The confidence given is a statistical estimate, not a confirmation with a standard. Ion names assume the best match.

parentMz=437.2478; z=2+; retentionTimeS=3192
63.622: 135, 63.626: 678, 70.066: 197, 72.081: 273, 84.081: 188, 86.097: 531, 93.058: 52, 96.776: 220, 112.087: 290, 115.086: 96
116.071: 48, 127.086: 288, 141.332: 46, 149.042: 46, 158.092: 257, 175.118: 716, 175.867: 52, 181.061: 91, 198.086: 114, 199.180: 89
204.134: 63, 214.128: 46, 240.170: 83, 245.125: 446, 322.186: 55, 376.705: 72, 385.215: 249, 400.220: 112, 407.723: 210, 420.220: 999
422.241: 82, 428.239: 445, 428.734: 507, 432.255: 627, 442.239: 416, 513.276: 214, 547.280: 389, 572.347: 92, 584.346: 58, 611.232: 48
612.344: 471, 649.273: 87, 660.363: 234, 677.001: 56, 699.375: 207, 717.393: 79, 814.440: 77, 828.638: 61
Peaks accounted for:
m/z 175.12: y1+
m/z 432.26: y4+
m/z 547.28: y5+
m/z 660.36: y6+
m/z 214.13: b1+
m/z 442.24: b3+
m/z 513.28: b4+
m/z 612.34: b5+
m/z 699.38: b6+
m/z 158.09: y1-NH3+
m/z 245.13: y2-NH3+
m/z 584.35: a5+
m/z 428.24: parent-H2O++
m/z 428.73: parent-NH3++
m/z 72.08: imm V
m/z 86.10: imm L/I
m/z 112.09: imm R-NH3
Candidate: [Carbamidomethyl]-RLDAVSR [85%]; alternatively something unlisted [15%]
Chemical formula: C35H64N14O12; Calculated monoisotopic mass: 872.4828 Da; Precursor error: -2.0 ppm; Share of listed intensity explained: 56%; Bond coverage: 6 of 6; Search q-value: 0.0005; Measured neutral mass: 872.481 Da; Order not shown by the fragments: none

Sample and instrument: The sample: organism: Synechococcus; treatment: cyanophage infection. The protein sample was treated with trypsin for digestion. The measurements used Q Exactive as the mass spectrometer and HCD for fragmentation.